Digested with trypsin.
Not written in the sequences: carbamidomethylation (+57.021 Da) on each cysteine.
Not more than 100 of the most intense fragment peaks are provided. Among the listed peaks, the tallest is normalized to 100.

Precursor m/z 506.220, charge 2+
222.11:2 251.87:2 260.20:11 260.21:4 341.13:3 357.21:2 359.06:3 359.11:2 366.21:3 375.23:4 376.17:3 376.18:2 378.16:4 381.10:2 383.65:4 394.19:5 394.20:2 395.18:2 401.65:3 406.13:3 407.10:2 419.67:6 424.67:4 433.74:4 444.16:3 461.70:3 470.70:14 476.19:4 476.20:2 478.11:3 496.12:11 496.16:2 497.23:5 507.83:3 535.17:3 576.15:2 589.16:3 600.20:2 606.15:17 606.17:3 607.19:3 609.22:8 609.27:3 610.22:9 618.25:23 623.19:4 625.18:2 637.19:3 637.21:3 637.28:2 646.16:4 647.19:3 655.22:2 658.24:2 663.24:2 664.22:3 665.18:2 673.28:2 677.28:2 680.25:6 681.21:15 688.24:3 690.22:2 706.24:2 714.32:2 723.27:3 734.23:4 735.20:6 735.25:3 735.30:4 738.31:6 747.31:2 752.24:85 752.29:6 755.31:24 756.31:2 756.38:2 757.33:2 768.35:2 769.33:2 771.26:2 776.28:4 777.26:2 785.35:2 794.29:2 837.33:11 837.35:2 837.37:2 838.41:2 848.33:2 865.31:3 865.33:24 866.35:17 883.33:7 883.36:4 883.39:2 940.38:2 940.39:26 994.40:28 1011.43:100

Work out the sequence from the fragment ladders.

The precursor m/z of 506.220 at charge 2+ translates to a neutral mass of 1010.425 Da.

Starting from water plus a proton (19.018), the y series reads from the C-terminus:
y2 260.20: +241.18 = a gap that may be K + L/I (this step gives no order)
y3 375.23: +115.03 = D
y4 618.25: +243.02 = Y(+79.97)
y5 755.31: +137.06 = H
y6 883.36: +128.05 = Q
y7 940.39: +57.03 = G
How far from the last y ion to MH+? 71.04 = A

b-ion ladder, read starting at the N-terminus, from a single proton (1.007):
b 394.19: +393.18 = a gap (residues unknown)
b 637.21: +243.02 = Y(+79.97)
b 752.24: +115.03 = D
b 865.33: +113.09 = L/I
The last b ion falls 128.09 short of MH+ minus water, which corresponds to K

The matching peptide is AGQHY[Phospho]DLK; 1010.422 Da is its calculated mass. The masses do not tell L from I, so that choice is not read from the ladders.

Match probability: 0.99
Fragment ions: 260.20 is y2 | 357.21 is y3-H2O | 375.23 is y3 | 376.17 is b4-H2O | 378.16 is y5^2 | 394.19 is b4 | 461.70 is y7-H2O^2 | 470.70 is y7^2 | 496.12 is internal-HY[Phospho]D | 609.22 is a5 | 618.25 is y4 | 637.21 is b5 | 734.23 is b6-H2O | 735.20 is b6-NH3 | 752.24 is b6 | 755.31 is y5 | 837.33 is a7 | 865.33 is b7 | 866.35 is y6-NH3 | 883.36 is y6 | 940.39 is y7 | 1011.43 is parent